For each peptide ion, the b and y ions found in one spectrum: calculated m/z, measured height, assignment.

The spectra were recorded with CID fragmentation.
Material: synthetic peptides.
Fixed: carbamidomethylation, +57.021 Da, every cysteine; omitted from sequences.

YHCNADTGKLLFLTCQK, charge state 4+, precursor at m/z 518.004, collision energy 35
268.628 = 12 "y4++"
301.130 = 17 "b2"
323.624 = 19 "b5++"
325.171 = 19 "y5++"
381.137 = 38 "b6++"
398.705 = 10 "y6++"
425.205 = 2 "b11+++"
431.661 = 17 "b7++"
435.202 = 14 "y3"
436.916 = 7 "y11+++"
460.172 = 2 "b8++"
461.160 = 2 "b3"
474.227 = 14 "b12+++"
475.259 = 7 "y12+++"
498.938 = 10 "y13+++"
536.250 = 60 "y4"
536.952 = 14 "y14+++"
545.605 = 17 "b14+++"
575.203 = 7 "b4"
575.836 = 2 "y9++"
580.761 = 7 "b10++"
604.347 = 14 "y10++"
635.982 = 2 "y16+++"
637.303 = 26 "b11++"
641.634 = 5 "b16+++"
646.240 = 26 "b5"
649.334 = 21 "y5"
654.871 = 40 "y11++"
710.838 = 100 "b12++"
712.384 = 50 "y12++"
761.267 = 10 "b6"
767.380 = 24 "b13++"
796.402 = 2 "y6"

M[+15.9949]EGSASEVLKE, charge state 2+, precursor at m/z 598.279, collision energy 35
276.155 = 57 "y2"
277.085 = 28 "b2"
334.107 = 12 "b3"
389.239 = 43 "y3"
421.139 = 10 "b4"
431.729 = 4 "y8++"
488.308 = 31 "y4"
492.176 = 6 "b5"
524.753 = 13 "b10++"
579.208 = 2 "b6"
617.350 = 12 "y5"
704.383 = 34 "y6"
708.250 = 10 "b7"
775.420 = 32 "y7"
807.319 = 28 "b8"
862.452 = 24 "y8"
919.473 = 86 "y9"
920.403 = 100 "b9"
1048.498 = 13 "b10"

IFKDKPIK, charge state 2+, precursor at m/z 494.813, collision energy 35
147.113 = 2 "y1"
261.160 = 11 "b2"
357.250 = 10 "y3"
365.218 = 21 "b6++"
389.255 = 3 "b3"
421.760 = 2 "b7++"
438.271 = 44 "y7++"
485.345 = 100 "y4"
504.282 = 15 "b4"
600.372 = 23 "y5"
632.377 = 5 "b5"
728.466 = 49 "y6"
729.429 = 18 "b6"
842.513 = 16 "b7"
875.535 = 6 "y7"

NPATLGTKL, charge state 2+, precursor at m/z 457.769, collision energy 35
132.102 = 4 "y1"
212.103 = 22 "b2"
260.197 = 14 "y2"
266.179 = 11 "y5++"
283.140 = 15 "b3"
352.221 = 4 "y7++"
361.245 = 10 "y3"
384.188 = 16 "b4"
392.222 = 59 "b8++"
400.747 = 100 "y8++"
418.266 = 70 "y4"
497.272 = 7 "b5"
531.350 = 31 "y5"
554.293 = 6 "b6"
632.398 = 48 "y6"
655.341 = 31 "b7"
703.435 = 24 "y7"
783.436 = 36 "b8"
800.488 = 3 "y8"

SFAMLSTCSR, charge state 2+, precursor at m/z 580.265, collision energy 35
175.119 = 4 "y1"
235.108 = 13 "b2"
262.151 = 10 "y2"
305.634 = 2 "y5++"
306.145 = 25 "b3"
362.176 = 3 "y6++"
422.182 = 19 "y3"
427.697 = 1 "y7++"
437.185 = 19 "b4"
463.215 = 12 "y8++"
523.229 = 41 "y4"
536.749 = 7 "y9++"
550.269 = 54 "b5"
610.261 = 100 "y5"
637.301 = 15 "b6"
723.345 = 56 "y6"
738.349 = 4 "b7"
854.386 = 25 "y7"
898.380 = 9 "b8"
925.423 = 35 "y8"
985.412 = 5 "b9"

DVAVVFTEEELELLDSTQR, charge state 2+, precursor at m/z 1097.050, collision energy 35
385.208 = 4 "b4"
404.225 = 10 "y3"
484.277 = 5 "b5"
491.257 = 39 "y4"
606.284 = 98 "y5"
631.345 = 4 "b6"
719.368 = 57 "y6"
732.393 = 2 "b7"
781.881 = 1 "y13++"
832.452 = 61 "y7"
855.415 = 2 "y14++"
861.435 = 6 "b8"
904.949 = 2 "y15++"
954.483 = 3 "y16++"
961.495 = 75 "y8"
990.002 = 2 "y17++"
990.478 = 8 "b9"
1074.579 = 28 "y9"
1119.520 = 15 "b10"
1203.622 = 14 "y10"
1232.604 = 30 "b11"
1332.664 = 13 "y11"
1361.647 = 51 "b12"
1461.707 = 10 "y12"
1474.731 = 53 "b13"
1562.754 = 9 "y13"
1587.815 = 100 "b14"
1702.842 = 21 "b15"
1709.823 = 12 "y14"
1789.874 = 11 "b16"
1808.891 = 6 "y15"
1890.922 = 2 "b17"

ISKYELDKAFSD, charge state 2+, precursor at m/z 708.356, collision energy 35
221.077 = 8 "y2"
329.218 = 9 "b3"
368.145 = 7 "y3"
398.198 = 2 "y7++"
439.182 = 3 "y4"
462.719 = 5 "y8++"
489.269 = 4 "b8++"
492.282 = 26 "b4"
524.787 = 6 "b9++"
544.251 = 3 "y9++"
567.277 = 45 "y5"
598.322 = 51 "b10++"
608.298 = 100 "y10++"
621.324 = 27 "b5"
641.838 = 71 "b11++"
651.814 = 63 "y11++"
682.304 = 38 "y6"
734.408 = 20 "b6"
795.388 = 39 "y7"
849.435 = 41 "b7"
924.431 = 46 "y8"
977.530 = 27 "b8"
1048.567 = 31 "b9"
1087.494 = 74 "y9"
1195.636 = 27 "b10"
1215.589 = 6 "y10"
1302.621 = 2 "y11"

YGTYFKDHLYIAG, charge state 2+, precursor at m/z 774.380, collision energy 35
260.160 = 1 "y3"
322.140 = 3 "b3"
423.224 = 3 "y4"
485.203 = 2 "b4"
563.272 = 8 "b9++"
613.814 = 8 "y10++"
632.271 = 3 "b5"
644.803 = 54 "b10++"
664.338 = 2 "y11++"
673.367 = 2 "y6"
692.848 = 15 "y12++"
701.346 = 100 "b11++"
736.864 = 94 "b12++"
875.393 = 2 "b7"
916.489 = 5 "y8"
1012.452 = 6 "b8"
1063.557 = 6 "y9"
1125.536 = 17 "b9"
1226.620 = 1 "y10"
1288.600 = 11 "b10"

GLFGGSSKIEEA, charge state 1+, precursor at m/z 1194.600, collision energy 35
432.224 = 1 "b5"
519.256 = 3 "b6"
589.319 = 8 "y5"
606.288 = 3 "b7"
676.351 = 9 "y6"
734.383 = 19 "b8"
763.383 = 4 "y7"
820.405 = 7 "y8"
847.467 = 100 "b9"
877.426 = 16 "y9"
976.510 = 64 "b10"
1024.495 = 19 "y10"
1105.552 = 90 "b11"
1137.579 = 1 "y11"

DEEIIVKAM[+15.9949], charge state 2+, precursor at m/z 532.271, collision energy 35
166.053 = 3 "y1"
237.090 = 6 "y2"
245.077 = 16 "b2"
345.715 = 1 "y6++"
365.185 = 34 "y3"
374.119 = 41 "b3"
410.236 = 5 "y7++"
464.254 = 62 "y4"
487.203 = 66 "b4"
577.338 = 100 "y5"
600.288 = 38 "b5"
690.422 = 29 "y6"
699.356 = 27 "b6"
819.464 = 12 "y7"
827.451 = 4 "b7"
898.488 = 5 "b8"

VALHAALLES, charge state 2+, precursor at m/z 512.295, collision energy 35
235.092 = 8 "y2"
348.177 = 7 "y3"
395.253 = 8 "b8++"
421.256 = 2 "b4"
459.774 = 100 "b9++"
461.261 = 5 "y4"
563.330 = 7 "b6"
676.414 = 20 "b7"
789.498 = 42 "b8"
853.478 = 2 "y8"
918.541 = 12 "b9"

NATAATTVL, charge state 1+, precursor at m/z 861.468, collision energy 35
429.209 = 4 "b5"
530.257 = 7 "b6"
631.305 = 16 "b7"
676.388 = 9 "y7"
730.373 = 100 "b8"

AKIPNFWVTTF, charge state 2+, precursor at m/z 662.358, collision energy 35
200.139 = 11 "b2"
267.134 = 32 "y2"
313.223 = 26 "b3"
368.182 = 26 "y3"
410.276 = 2 "b4"
467.250 = 11 "y4"
478.771 = 2 "b8++"
524.319 = 10 "b5"
529.295 = 4 "b9++"
579.819 = 37 "b10++"
626.840 = 2 "y10++"
653.329 = 67 "y5"
671.388 = 29 "b6"
800.398 = 9 "y6"
857.467 = 38 "b7"
914.441 = 4 "y7"
956.535 = 100 "b8"
1011.493 = 73 "y8"
1057.583 = 58 "b9"
1124.578 = 49 "y9"
1158.631 = 30 "b10"

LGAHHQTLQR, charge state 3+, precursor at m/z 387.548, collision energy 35
171.113 = 6 "b2"
175.119 = 7 "y1"
242.150 = 2 "b3"
259.158 = 4 "y4++"
303.178 = 7 "y2"
323.188 = 20 "y5++"
373.191 = 9 "b7++"
379.209 = 5 "b4"
416.262 = 10 "y3"
429.733 = 3 "b8++"
460.246 = 12 "y7++"
493.762 = 2 "b9++"
495.765 = 21 "y8++"
516.268 = 19 "b5"
517.309 = 18 "y4"
524.276 = 100 "y9++"
645.368 = 3 "y5"
782.427 = 4 "y6"